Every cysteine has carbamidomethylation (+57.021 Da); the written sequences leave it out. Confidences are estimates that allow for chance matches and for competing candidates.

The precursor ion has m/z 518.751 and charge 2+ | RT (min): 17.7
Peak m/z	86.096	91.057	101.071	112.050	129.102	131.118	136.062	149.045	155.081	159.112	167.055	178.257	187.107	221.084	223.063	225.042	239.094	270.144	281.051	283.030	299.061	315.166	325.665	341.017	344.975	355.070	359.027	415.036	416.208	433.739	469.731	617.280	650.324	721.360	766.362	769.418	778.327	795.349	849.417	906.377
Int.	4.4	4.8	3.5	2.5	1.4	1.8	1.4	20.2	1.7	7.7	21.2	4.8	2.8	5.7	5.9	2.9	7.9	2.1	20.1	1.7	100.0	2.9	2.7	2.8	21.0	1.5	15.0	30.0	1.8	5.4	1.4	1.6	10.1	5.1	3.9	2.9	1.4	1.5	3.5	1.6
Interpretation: LQQEFEDK
Estimated confidence: tentative
Lower-ranked matches: none close
Annotation: imm(L/I) = 86.096, imm(Q) = 101.071, y1-H2O = 129.102, y6-NH3 = 778.327, y6 = 795.349, y7-NH3 = 906.377

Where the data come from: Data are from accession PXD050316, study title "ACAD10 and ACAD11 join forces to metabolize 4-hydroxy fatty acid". Sample species: Homo sapiens. Sample conditions: material: cell lysate affinity pull-down; extract: anti-HA pull-down. Digestion of the proteins employed trypsin. Which instrument and fragmentation? Orbitrap Fusion Lumos and HCD.